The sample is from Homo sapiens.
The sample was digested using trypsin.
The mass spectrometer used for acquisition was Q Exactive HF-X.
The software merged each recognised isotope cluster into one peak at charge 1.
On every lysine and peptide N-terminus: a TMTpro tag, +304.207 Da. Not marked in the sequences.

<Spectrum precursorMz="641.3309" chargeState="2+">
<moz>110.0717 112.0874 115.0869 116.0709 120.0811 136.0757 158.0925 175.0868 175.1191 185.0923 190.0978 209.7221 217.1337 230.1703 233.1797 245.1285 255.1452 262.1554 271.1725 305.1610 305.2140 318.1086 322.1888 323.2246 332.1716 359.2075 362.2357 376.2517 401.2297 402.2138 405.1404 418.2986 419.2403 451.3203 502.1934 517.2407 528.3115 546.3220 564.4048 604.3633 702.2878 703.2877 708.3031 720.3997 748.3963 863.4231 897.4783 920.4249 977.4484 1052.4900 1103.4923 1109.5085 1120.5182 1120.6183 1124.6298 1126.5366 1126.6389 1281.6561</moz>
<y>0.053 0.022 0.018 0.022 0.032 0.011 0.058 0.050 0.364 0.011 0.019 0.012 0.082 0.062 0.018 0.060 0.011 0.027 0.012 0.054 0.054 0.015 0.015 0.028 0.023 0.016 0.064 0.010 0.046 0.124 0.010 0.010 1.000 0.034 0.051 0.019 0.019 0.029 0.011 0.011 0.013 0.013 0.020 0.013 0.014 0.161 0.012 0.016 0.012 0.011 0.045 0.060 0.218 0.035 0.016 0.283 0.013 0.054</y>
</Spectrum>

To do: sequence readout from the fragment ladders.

The precursor, m/z 641.3309 with charge state 2+, has neutral mass 1280.647 Da.

y ions read from the C-terminal end; the starting point is water plus a proton (19.018):
y1 175.1191: +156.1013 = R
y2 322.1888: +147.0697 = F
y3 419.2403: +97.0515 = P
y 920.4249: +501.1846 = unidentified residues
Whole peptide (MH+) minus the last y ion: 361.23 = G with the terminal +304.21

b series, read from the N-terminus, starting from a proton (1.007):
b1 362.2357: +361.2284 = G with the terminal +304.21
b3 546.3220: +184.0863 = a gap that could be P + S
b 748.3963: +202.0743 = a gap that could be A + M, or C + V, or D + S
b 863.4231: +115.0268 = D
The last b ion falls 400.22 short of MH+ minus water, which corresponds to unidentified residues

Together the steps give G[184.0863 Da][202.0743 Da]DPFR, with each open stretch written as its mass.

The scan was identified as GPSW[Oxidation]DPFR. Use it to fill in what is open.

184.0863 Da is PS, whose residues add up to 184.085.
202.0743 Da is W[Oxidation], whose residues add up to 202.074.
The peptide's calculated mass is 1280.647 Da.

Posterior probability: 90%
Peak annotations: 112.09 [imm R-NH3], 120.08 [imm F], 158.09 [y1-NH3], 175.12 [y1], 185.09 [internal PS], 217.13 [internal PF-CO], 245.13 [internal PF], 305.16 [y2-NH3], 305.21 [whole tag], 318.11 [internal W[Oxidation]D], 322.19 [y2], 362.24 [b1], 401.23 [y3-H2O], 402.21 [y3-NH3], 405.14 [internal SW[Oxidation]D], 419.24 [y3], 502.19 [internal PSW[Oxidation]D], 517.24 [y4-NH3], 528.31 [b3-H2O], 546.32 [b3], 720.40 [a4], 748.40 [b4], 863.42 [b5], 920.42 [y7], 1281.66 [p]